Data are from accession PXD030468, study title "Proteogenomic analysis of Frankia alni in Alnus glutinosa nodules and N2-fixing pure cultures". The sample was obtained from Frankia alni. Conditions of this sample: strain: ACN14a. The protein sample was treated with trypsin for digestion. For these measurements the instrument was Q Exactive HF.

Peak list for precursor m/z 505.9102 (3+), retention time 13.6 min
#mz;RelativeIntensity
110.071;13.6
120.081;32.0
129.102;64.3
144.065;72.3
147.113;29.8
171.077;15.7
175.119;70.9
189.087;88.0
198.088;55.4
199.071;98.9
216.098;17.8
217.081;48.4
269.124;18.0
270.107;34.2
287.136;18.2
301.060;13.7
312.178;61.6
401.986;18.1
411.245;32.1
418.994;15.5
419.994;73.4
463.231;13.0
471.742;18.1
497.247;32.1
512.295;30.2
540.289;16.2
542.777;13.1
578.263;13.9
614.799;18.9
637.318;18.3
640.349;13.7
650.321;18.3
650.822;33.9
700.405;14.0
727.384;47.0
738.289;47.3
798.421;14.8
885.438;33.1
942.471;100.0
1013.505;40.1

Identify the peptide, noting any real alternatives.
DTAGSAAGSASQTVHR
Match probability: 0.99

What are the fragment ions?
imm. H (110.07) | y1 (175.12) | a2 (189.09) | internal SQ-H2O (198.09) | b2-H2O (199.07) | internal SQ (216.10) | b2 (217.08) | internal ASQ-H2O (269.12) | b3-H2O (270.11) | internal ASQ (287.14) | y2 (312.18) | y3 (411.25) | y9-NH3²⁺ (463.23) | y9²⁺ (471.74) | y4 (512.30) | y11²⁺ (542.78) | y13²⁺ (614.80) | y5 (640.35) | y14²⁺ (650.32) | y6 (727.38) | y7 (798.42) | y9 (942.47) | y10 (1013.51)

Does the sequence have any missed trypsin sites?
None.

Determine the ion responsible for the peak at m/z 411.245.
The ion y3 gives the peak at m/z 411.245; it corresponds to the last 3 residues (VHR), charge 1+.

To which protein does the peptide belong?
DUF3618 domain-containing protein (FRAAL0499, Q0RTC7), residues 100 to 115.

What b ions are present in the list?
b2.